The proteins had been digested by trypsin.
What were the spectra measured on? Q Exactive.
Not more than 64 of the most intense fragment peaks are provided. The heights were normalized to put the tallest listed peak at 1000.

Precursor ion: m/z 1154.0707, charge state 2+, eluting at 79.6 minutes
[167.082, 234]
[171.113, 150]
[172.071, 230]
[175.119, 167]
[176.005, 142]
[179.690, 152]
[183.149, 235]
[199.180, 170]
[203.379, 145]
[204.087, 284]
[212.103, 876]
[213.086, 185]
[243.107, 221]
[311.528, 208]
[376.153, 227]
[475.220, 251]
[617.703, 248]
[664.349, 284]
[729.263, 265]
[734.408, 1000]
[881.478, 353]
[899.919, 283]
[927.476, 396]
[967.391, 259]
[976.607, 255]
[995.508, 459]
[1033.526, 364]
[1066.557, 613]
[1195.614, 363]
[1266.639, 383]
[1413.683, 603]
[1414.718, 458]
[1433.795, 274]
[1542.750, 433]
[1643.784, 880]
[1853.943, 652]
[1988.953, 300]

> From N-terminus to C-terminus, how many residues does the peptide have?
Residues: 21.

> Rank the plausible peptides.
{"GNAPNPITEFAEANFPDYVLK": "99%"}

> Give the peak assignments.
734.41 is y6 | 881.48 is y7 | 995.51 is y8 | 1066.56 is y9 | 1195.61 is y10 | 1266.64 is y11 | 1413.68 is y12 | 1542.75 is y13 | 1643.78 is y14 | 1853.94 is y16 | 927.48 is y16++ | 172.07 is b2 | 243.11 is b3 | 664.35 is b7 | 212.10 is internal PN | 213.09 is internal PD | 376.15 is internal PDY | 475.22 is internal PDYV

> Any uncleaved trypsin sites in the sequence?
It has none.

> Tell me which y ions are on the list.
y6, y7, y8, y9, y10, y11, y12, y13, y14 and y16.

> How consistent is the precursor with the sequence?
Calculation gives m/z 1154.0682, hence an error of +2.1 ppm.